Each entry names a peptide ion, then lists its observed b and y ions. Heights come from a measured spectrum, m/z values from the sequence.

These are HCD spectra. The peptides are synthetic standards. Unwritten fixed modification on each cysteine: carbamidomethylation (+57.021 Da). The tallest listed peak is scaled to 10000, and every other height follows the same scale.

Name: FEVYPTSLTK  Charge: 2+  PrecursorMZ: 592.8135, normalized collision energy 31
147.1128 : 1721 <y1>
248.1605 : 311 <y2>
277.1183 : 10000 <b2>
323.6921 : 818 <y6^2>
361.2445 : 182 <y3>
376.1867 : 1896 <b3>
448.2766 : 556 <y4>
549.3243 : 530 <y5>
646.3770 : 8252 <y6>
809.4404 : 5029 <y7>
908.5088 : 4890 <y8>
1037.5514 : 841 <y9>

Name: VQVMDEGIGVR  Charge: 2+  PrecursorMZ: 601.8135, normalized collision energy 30
175.1190 : 370 <y1>
228.1343 : 7427 <b2>
274.1874 : 111 <y2>
327.2027 : 1449 <b3>
331.2088 : 701 <y3>
438.7158 : 152 <y8^2>
444.2929 : 185 <y4>
501.3144 : 1101 <y5>
552.2793 : 210 <y10^2>
630.3569 : 1621 <y6>
745.3839 : 2517 <y7>
876.4244 : 5830 <y8>
975.4928 : 10000 <y9>
1103.5514 : 226 <y10>

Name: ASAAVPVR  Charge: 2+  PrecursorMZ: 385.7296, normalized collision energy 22
159.0764 : 4497 <b2>
175.1190 : 1365 <y1>
230.1135 : 1394 <b3>
235.6579 : 754 <y4^2>
301.1506 : 2937 <b4>
306.6950 : 1209 <y6^2>
350.2110 : 1031 <y7^2>
371.2401 : 10000 <y3>
400.2191 : 1281 <b5>
470.3085 : 5522 <y4>
541.3456 : 7017 <y5>
612.3828 : 6689 <y6>

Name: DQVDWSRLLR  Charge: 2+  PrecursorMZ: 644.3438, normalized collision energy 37
175.1190 : 4568 <y1>
244.0928 : 6162 <b2>
288.2030 : 561 <y2>
322.7137 : 190 <y5^2>
343.1612 : 486 <b3>
401.2871 : 733 <y3>
415.7534 : 10000 <y6^2>
444.2039 : 73 <b7^2>
458.1881 : 406 <b4>
473.2669 : 568 <y7^2>
522.8011 : 525 <y8^2>
557.3882 : 77 <y4>
586.8304 : 6333 <y9^2>
731.2995 : 53 <b6>
830.4995 : 378 <y6>
887.4006 : 532 <b7>
945.5265 : 377 <y7>
1000.4847 : 416 <b8>
1044.5948 : 175 <y8>
1113.5687 : 588 <b9>

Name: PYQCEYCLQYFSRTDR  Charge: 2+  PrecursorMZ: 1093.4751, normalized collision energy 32
175.1190 : 10000 <y1>
261.1234 : 1804 <b2>
290.1459 : 219 <y2>
389.1819 : 3000 <b3>
391.1936 : 1318 <y3>
549.2126 : 454 <b4>
678.2552 : 1129 <b5>
754.8512 : 2114 <y11^2>
819.3725 : 284 <y12^2>
841.3185 : 1298 <b6>
898.3820 : 267 <b13^2>
899.3878 : 1124 <y13^2>
944.4584 : 273 <y7>
963.4171 : 1097 <y14^2>
1001.3492 : 781 <b7>
1006.4193 : 284 <b15^2>
1044.9487 : 1323 <y15^2>

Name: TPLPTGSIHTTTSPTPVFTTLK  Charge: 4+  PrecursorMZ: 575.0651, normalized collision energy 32
147.1128 : 4846 <y1>
199.1077 : 5474 <b2>
260.1969 : 1019 <y2>
312.1918 : 5640 <b3>
361.2445 : 1053 <y3>
403.2445 : 8047 <y7^2>
409.2445 : 446 <b4>
452.7480 : 752 <b9^2>
462.2922 : 870 <y4>
503.2718 : 1124 <b10^2>
553.7957 : 1020 <b11^2>
604.3195 : 930 <b12^2>
609.3607 : 5176 <y5>
630.3387 : 5020 <y18^3>
647.8355 : 3445 <b13^2>
696.3619 : 582 <b14^2>
708.4291 : 2285 <y6>
746.8857 : 439 <b15^2>
767.4298 : 500 <b8>
805.4818 : 10000 <y7>
904.4887 : 645 <b9>
906.5295 : 1175 <y8>
918.4805 : 374 <b18^2>

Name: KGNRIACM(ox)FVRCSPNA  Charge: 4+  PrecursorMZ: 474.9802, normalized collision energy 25
204.0979 : 276 <y2>
301.1506 : 141 <y3>
316.4898 : 192 <b8^3>
400.7134 : 198 <b7^2>
450.5692 : 242 <b11^3>
475.7293 : 963 <y8^2>
503.9127 : 425 <b12^3>
532.9234 : 10000 <b13^3>
533.2514 : 8394 <y13^3>
547.7653 : 507 <b9^2>
565.2743 : 174 <b14^3>
597.2996 : 186 <b10^2>
603.2886 : 2903 <b15^3>
798.8814 : 384 <b13^2>

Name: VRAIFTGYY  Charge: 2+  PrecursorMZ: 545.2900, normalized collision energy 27
182.0812 : 6768 <y1>
256.1768 : 150 <b2>
345.1445 : 1919 <y2>
373.2214 : 193 <b7^2>
402.1660 : 204 <y3>
440.2980 : 688 <b4>
454.7531 : 157 <b8^2>
503.2137 : 190 <y4>
587.3664 : 1114 <b5>
688.4141 : 1407 <b6>
745.4355 : 9663 <b7>
908.4988 : 10000 <b8>

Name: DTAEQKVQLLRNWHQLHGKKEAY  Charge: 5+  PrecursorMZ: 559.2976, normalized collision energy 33
182.0812 : 8989 <y1>
217.0819 : 10000 <b2>
253.1183 : 3228 <y2>
288.1190 : 394 <b3>
348.1898 : 540 <y6^2>
382.1609 : 249 <y3>
404.2158 : 98 <y10^3>
416.7192 : 4543 <y7^2>
417.1616 : 338 <b4>
466.2563 : 116 <b12^3>
473.2613 : 1346 <y8^2>
510.2558 : 1202 <y4>
528.2827 : 900 <b13^3>
537.2905 : 1235 <y9^2>
545.2202 : 131 <b5>
556.2902 : 2079 <y13^3>
593.9849 : 1241 <y14^3>
605.8200 : 852 <y10^2>
631.6796 : 2537 <y15^3>
638.3508 : 817 <y5>
674.3658 : 3843 <y16^3>
695.3723 : 2485 <y6>
698.8597 : 205 <y11^2>
698.8808 : 205 <b12^2>
707.3886 : 4822 <y17^3>
750.0869 : 3657 <y18^3>
792.7731 : 1559 <y19^3>
832.4312 : 2185 <y7>
859.4663 : 297 <y21^3>
890.4737 : 230 <y14^2>
945.5153 : 605 <y8>
1011.0450 : 224 <y16^2>
1060.5792 : 464 <y17^2>

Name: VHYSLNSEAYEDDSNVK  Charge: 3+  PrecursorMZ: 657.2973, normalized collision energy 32
147.1128 : 5039 <y1>
237.1346 : 5430 <b2>
246.1812 : 1765 <y2>
357.6821 : 1234 <b6^2>
360.2242 : 1501 <y3>
400.1979 : 4622 <b3>
401.1981 : 1729 <b7^2>
447.2562 : 3220 <y4>
487.2299 : 2637 <b4>
501.2380 : 620 <b9^2>
562.2831 : 3132 <y5>
600.3140 : 2600 <b5>
677.3101 : 8062 <y6>
714.3569 : 4849 <b6>
801.3890 : 2979 <b7>
806.3527 : 10000 <y7>
930.4316 : 2957 <b8>
969.4160 : 6191 <y8>
1001.4687 : 3472 <b9>
1040.4531 : 3572 <y9>

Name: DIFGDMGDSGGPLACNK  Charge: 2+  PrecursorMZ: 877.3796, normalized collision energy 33
147.1128 : 1047 <y1>
229.1183 : 7124 <b2>
261.1557 : 3911 <y2>
376.1867 : 1588 <b3>
421.1864 : 10000 <y3>
433.2082 : 882 <b4>
492.2235 : 9092 <y4>
548.2351 : 1569 <b5>
603.7657 : 305 <y12^2>
605.3076 : 560 <y5>
661.2792 : 374 <y13^2>
679.2756 : 456 <b6>
702.3604 : 5322 <y6>
736.2971 : 321 <b7>
759.3818 : 3691 <y7>
763.3242 : 484 <y15^2>
816.4033 : 4998 <y8>
851.3240 : 352 <b8>
903.4353 : 7256 <y9>
1018.4622 : 2891 <y10>
1075.4836 : 9663 <y11>
1206.5242 : 3301 <y12>
1321.5511 : 1429 <y13>
1378.5726 : 3250 <y14>
1525.6410 : 971 <y15>

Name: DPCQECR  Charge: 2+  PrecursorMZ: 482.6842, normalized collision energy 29
175.1190 : 920 <y1>
213.0870 : 2220 <b2>
335.1496 : 3110 <y2>
373.1176 : 1087 <b3>
376.6443 : 1967 <y5^2>
425.1707 : 10000 <y6^2>
464.1922 : 3083 <y3>
592.2508 : 5073 <y4>
752.2814 : 7764 <y5>

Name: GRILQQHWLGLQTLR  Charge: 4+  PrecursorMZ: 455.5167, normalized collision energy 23
175.1190 : 439 <y1>
195.1290 : 71 <y3^2>
259.1583 : 338 <y4^2>
284.6819 : 58 <b5^2>
288.2030 : 638 <y2>
315.7003 : 54 <y5^2>
327.2139 : 47 <b3>
378.2173 : 40 <b9^3>
389.2507 : 3433 <y3>
397.2245 : 254 <b10^3>
417.2407 : 419 <b7^2>
440.2980 : 42 <b4>
510.2803 : 758 <b8^2>
511.2879 : 373 <b13^3>
517.3093 : 2069 <y4>
566.8223 : 908 <b9^2>
595.3331 : 10000 <b10^2>
630.3933 : 67 <y5>
651.8751 : 2900 <b11^2>
696.4152 : 101 <b6>
715.9044 : 402 <b12^2>
833.4741 : 238 <b7>

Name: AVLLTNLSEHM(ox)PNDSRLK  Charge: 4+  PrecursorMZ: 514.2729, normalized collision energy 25
147.1128 : 1909 <y1>
171.1128 : 6958 <b2>
284.1969 : 2039 <b3>
371.8538 : 784 <y9^3>
415.2299 : 2137 <y7^2>
503.3300 : 848 <y4>
519.5877 : 1149 <y13^3>
553.2703 : 5952 <y14^3>
557.2771 : 1290 <y9^2>
590.9650 : 3528 <y15^3>
613.3159 : 1087 <b11^2>
628.6597 : 4624 <y16^3>
665.3145 : 6812 <y11^2>
721.8564 : 4111 <y12^2>
778.8779 : 4409 <y13^2>
829.4017 : 10000 <y14^2>
885.9438 : 1583 <y15^2>